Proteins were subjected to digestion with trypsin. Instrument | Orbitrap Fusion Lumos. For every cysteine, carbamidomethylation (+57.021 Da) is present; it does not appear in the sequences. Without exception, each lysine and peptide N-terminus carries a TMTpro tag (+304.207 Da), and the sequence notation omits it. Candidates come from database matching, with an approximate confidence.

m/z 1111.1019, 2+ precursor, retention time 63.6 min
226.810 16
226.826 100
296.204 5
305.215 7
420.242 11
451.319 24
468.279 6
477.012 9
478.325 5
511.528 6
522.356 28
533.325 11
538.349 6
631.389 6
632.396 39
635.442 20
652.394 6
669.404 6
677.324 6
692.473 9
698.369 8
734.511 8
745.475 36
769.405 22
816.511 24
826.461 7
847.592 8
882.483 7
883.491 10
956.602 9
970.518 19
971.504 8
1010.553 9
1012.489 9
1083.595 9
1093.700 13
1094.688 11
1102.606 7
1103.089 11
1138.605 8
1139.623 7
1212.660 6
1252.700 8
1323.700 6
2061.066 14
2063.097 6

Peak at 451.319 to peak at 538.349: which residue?
Measured gap 87.030 versus residue mass 87.032: a match to serine (S).

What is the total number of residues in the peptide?
Length: 15 residues.

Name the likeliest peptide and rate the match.
* YTEALQQIGSSSNSK, probability 99%

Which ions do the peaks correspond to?
451.32 (y1) | 538.35 (y2) | 652.39 (y3) | 826.46 (y5) | 970.52 (y7) | 1083.60 (y8) | 468.28 (b1) | 698.37 (b3) | 769.41 (b4) | 882.48 (b5) | 1010.55 (b6) | 1138.61 (b7) | 305.22 (whole tag)

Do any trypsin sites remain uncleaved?
It has none.

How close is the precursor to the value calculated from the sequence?
The error is +0.4 ppm, given a calculated m/z of 1111.1014.

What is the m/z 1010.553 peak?
The ion observed at m/z 1010.553 is b6. It represents the first 6 residues (YTEALQ), charge 1+.

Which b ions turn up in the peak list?
b1, b3, b4, b5, b6 and b7.